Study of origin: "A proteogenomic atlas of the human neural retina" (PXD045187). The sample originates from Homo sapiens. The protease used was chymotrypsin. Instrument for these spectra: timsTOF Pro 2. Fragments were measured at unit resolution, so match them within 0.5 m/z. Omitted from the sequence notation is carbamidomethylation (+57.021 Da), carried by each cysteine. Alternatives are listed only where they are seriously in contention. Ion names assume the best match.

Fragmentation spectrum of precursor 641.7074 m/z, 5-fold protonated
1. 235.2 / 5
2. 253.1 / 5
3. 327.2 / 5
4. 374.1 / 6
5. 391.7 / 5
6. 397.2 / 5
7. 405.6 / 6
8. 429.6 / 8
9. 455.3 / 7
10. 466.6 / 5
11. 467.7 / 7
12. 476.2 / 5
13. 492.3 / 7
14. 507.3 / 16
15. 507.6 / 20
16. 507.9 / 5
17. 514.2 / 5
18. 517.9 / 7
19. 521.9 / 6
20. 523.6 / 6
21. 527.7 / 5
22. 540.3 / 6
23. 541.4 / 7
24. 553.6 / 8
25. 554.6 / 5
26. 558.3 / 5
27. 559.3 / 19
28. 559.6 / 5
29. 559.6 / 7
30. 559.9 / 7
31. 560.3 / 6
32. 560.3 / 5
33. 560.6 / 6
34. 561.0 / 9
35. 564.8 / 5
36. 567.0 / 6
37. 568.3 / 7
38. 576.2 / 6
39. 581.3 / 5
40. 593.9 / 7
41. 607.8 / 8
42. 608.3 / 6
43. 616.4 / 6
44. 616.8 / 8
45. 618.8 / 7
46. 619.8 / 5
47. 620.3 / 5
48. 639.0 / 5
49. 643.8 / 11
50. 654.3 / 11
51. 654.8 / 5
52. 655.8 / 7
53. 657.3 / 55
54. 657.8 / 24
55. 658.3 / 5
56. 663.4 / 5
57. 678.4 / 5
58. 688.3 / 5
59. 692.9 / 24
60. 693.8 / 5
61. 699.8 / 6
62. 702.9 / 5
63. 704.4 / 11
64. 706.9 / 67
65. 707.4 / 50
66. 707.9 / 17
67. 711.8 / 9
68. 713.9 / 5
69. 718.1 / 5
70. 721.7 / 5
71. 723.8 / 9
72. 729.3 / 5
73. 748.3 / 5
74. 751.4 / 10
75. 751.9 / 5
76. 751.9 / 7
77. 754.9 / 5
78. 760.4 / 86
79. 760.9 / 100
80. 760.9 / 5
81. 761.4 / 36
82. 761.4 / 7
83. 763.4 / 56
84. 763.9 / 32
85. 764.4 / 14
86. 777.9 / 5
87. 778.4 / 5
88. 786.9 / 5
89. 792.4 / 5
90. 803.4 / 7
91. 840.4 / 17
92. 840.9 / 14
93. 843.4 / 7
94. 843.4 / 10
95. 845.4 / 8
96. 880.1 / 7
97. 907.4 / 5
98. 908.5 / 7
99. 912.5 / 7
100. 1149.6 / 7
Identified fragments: y7 = 792.4; y8 = 907.4; y12^2 = 654.3; y13^2 = 711.8; y14^2 = 760.4; y14^3 = 507.6; y15^2 = 840.4; y15^3 = 561.0; b6 = 568.3; b13^2 = 706.9; b14^2 = 763.4; b15^2 = 843.4; b20^3 = 723.8; y6-NH3 = 704.4; y14-H2O^2 = 751.4; b12^2 or b18^3 = 657.3
Proposed peptides:
  AGKDPVQCSRDVVICPDASLEDAKKEGPY (0.99)
Modified residues: only the fixed ones
Elemental formula: C135H218N38O48S2
Mass error: -6.9 ppm
Explained intensity: 33%
Backbone bonds with an ion: 9 of 28
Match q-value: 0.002
Source protein: Parkinson disease protein 7 (PARK7, Q99497)
Species: Homo sapiens
Order taken from the database: A1-V6, Q7-V13, A18-L20, A23-Y29